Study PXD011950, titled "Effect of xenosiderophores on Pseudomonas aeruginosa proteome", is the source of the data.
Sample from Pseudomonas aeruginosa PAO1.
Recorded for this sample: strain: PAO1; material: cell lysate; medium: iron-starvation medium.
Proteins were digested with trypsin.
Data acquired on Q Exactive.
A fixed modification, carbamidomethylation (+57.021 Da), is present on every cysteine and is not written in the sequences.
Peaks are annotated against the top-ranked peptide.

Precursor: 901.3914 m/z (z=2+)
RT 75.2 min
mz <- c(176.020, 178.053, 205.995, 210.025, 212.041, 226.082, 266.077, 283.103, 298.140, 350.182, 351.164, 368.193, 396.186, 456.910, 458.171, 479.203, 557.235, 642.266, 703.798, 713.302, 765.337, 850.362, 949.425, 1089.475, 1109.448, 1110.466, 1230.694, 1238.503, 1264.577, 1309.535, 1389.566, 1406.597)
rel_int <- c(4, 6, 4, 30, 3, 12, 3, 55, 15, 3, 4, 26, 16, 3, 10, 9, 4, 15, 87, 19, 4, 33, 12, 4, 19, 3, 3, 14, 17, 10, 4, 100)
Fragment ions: 226.082 [b2], 266.077 [b3-NH3], 283.103 [b3], 298.140 [internal PAE], 368.193 [a4], 396.186 [b4], 458.171 [internal PAEC], 479.203 [y4], 557.235 [internal PAECV], 642.266 [y5], 703.798 [y12²⁺], 713.302 [y6], 850.362 [y7], 949.425 [y8], 1089.475 [b10], 1109.448 [y9], 1238.503 [y10], 1309.535 [y11], 1389.566 [y12-NH3], 1406.597 [y12]
Peptide candidates:
#1 (pyro)-QNGIPAECVHAYCGSR - confident
Elemental formula: C74H112N24O25S2
Calculated monoisotopic mass: 1800.7672 Da
Precursor error: +0.6 ppm
Bonds covered: 11 of 15
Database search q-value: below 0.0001
Source protein: Probable aminotransferase (PA2531, Q9I0V2)
Position in protein: 86-101
Order not fixed by the main ion series: Q1-N2, C13-R16